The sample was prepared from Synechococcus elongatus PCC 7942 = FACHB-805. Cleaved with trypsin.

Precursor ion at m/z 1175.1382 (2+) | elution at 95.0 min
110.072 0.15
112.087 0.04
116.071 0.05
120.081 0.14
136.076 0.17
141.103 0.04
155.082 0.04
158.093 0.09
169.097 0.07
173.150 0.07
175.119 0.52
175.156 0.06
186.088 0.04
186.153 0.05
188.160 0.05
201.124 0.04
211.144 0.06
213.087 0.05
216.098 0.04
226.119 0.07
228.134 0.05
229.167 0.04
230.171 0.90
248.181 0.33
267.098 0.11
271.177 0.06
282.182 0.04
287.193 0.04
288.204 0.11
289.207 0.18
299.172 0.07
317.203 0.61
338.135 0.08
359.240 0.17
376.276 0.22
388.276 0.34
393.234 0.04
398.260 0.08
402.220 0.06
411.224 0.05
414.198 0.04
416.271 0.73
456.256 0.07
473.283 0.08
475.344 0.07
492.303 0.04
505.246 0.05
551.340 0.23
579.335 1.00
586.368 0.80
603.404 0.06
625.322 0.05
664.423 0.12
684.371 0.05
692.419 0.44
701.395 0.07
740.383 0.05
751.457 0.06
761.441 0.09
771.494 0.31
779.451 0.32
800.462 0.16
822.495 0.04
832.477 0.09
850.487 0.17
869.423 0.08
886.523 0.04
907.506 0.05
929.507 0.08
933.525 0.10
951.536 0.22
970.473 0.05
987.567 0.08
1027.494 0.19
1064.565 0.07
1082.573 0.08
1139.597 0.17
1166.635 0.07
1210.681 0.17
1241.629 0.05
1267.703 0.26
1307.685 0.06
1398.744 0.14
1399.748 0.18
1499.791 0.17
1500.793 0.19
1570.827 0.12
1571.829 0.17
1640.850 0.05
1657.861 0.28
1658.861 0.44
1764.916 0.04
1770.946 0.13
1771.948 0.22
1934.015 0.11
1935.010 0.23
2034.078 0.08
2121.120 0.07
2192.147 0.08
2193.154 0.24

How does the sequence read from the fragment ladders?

From precursor m/z 1175.1382 and charge 2+, the neutral mass comes to 2348.262 Da.

y series read C-terminus first; origin at water plus a proton (19.018):
y1 175.119: +156.101 = R
y2 288.204: +113.085 = L/I
y3 359.240: +71.036 = A
y4 473.283: +114.043 = N
y5 586.368: +113.085 = L/I
y6 701.395: +115.027 = D
y7 800.462: +99.067 = V
y8 929.507: +129.045 = E
y? 1210.681: +281.174 = a gap, left open
y? 1267.703: +57.022 = G
y? 1398.744: +131.041 = M
y? 1499.791: +101.047 = T
y? 1570.827: +71.036 = A
y? 1657.861: +87.034 = S
y? 1770.946: +113.085 = L/I
y? 1934.015: +163.069 = Y
From the final y ion to the full peptide (MH+): 415.25 = a mass that would fit W, or S + V, after taking off the terminal +229.16

Series: b; read from: N-terminus; start: a proton (1.007):
b1 317.203: +316.196 = S with the terminal +229.16
b2 416.271: +99.068 = V
b3 579.335: +163.064 = Y
b4 692.419: +113.084 = L/I
b5 779.451: +87.032 = S
b6 850.487: +71.036 = A
b7 951.536: +101.049 = T
b8 1082.573: +131.037 = M
b9 1139.597: +57.024 = G
b11 1307.685: +168.088 = a mass that would fit A + P

Between the cleavages of b 1307.685 and y 929.507, by the precursor mass: 113.08 = L/I

Putting the steps together: (tmt)-SVYLSATMG[168.088 Da]LEVDLNALR. This is not a full sequence. Mass does not tell L from I, so L stands for either.

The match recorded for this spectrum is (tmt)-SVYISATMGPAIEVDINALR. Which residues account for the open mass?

168.088 Da is PA, whose residues add up to 168.090.
Its calculated mass is 2348.261 Da, and the precursor gives 2348.262.

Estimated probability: 0.99
Assignments: 112.087 immonium R-NH3, 136.076 immonium Y, 141.103 int. PA-CO, 155.082 int. GP, 158.093 y1-NH3, 169.097 int. PA, 175.119 y1, 186.088 int. NA, 201.124 int. IS, 226.119 int. GPA, 228.134 int. IN, 230.171 cleaved tag, 271.177 y2-NH3, 282.182 int. PAI, 288.204 y2, 289.207 a1, 299.172 int. INA, 317.203 b1, 359.240 y3, 388.276 a2, 398.260 b2-H2O, 411.224 int. PAIE, 414.198 int. DINA, 416.271 b2, 456.256 y4-NH3, 473.283 y4, 551.340 a3, 579.335 b3, 586.368 y5, 625.322 int. PAIEVD, 664.423 a4, 684.371 y6-NH3, 692.419 b4, 701.395 y6, 751.457 a5, 761.441 b5-H2O, 779.451 b5, 800.462 y7, 822.495 a6, 832.477 b6-H2O, 850.487 b6, 929.507 y8, 933.525 b7-H2O, 951.536 b7, 1064.565 b8-H2O, 1082.573 b8, 1139.597 b9, 1166.635 p-NH3++, 1210.681 y11, 1267.703 y12, 1307.685 b11, 1398.744 y13, 1399.748 y13 isotope, 1499.791 y14, 1500.793 y14 isotope, 1570.827 y15, 1571.829 y15 isotope, 1657.861 y16, 1658.861 y16 isotope, 1770.946 y17, 1771.948 y17 isotope, 1934.015 y18, 1935.010 y18 isotope